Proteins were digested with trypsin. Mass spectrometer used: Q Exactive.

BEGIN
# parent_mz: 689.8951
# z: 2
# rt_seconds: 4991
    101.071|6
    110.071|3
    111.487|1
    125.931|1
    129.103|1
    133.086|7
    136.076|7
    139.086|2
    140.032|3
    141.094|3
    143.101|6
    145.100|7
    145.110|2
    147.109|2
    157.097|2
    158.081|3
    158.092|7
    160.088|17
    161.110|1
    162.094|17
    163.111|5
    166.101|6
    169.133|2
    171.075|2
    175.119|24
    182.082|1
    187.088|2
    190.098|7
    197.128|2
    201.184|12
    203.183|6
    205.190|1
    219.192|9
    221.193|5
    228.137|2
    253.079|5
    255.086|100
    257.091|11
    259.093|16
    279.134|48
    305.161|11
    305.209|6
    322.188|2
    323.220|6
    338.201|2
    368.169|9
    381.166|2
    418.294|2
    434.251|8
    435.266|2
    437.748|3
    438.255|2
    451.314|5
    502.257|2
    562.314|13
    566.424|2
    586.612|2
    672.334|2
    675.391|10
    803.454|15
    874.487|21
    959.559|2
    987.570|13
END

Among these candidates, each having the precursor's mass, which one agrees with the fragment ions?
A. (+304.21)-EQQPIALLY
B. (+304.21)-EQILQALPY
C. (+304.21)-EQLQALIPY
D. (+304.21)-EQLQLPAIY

C, sequence (+304.21)-EQLQALIPY. b and y ions matched in the spectrum: 3 for A, 6 for B, 8 for C and 5 for D.

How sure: 99%
Matched peaks: immonium Q 101.071; immonium Y 136.076; y1 182.082; y2 279.134; intact tag 305.209; b1 434.251; b2 562.314; b3 675.391; b4 803.454; b5 874.487; b6 987.570